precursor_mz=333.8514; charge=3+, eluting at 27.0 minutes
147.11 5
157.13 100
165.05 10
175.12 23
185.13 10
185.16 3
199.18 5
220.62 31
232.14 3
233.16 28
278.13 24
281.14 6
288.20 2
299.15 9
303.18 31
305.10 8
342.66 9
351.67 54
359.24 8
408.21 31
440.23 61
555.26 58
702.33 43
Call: AIIFDHAGR
How sure: 0.65
Lower-ranked matches: AILFDHAGR, probability 0.30
The I/L forms fit the peaks equally well.
Neutral mass: 998.532 Da
Ion assignments for the leading candidate: 157.13 -> a2, 440.23 -> y4, 555.26 -> y5, 351.67 -> y6^2, 702.33 -> y6, 408.21 -> y7^2, 303.18 -> y3, 220.62 -> y4^2, 278.13 -> y5^2, 175.12 -> y1, 185.13 -> b2, 342.66 -> y6-H2O^2, 232.14 -> y2

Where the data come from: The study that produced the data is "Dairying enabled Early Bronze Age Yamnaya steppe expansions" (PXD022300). Sample conditions: organism: Homo sapiens; material: dental calculus (ancient). Proteins were digested with trypsin. Tandem mass spectra were obtained on Q Exactive HF.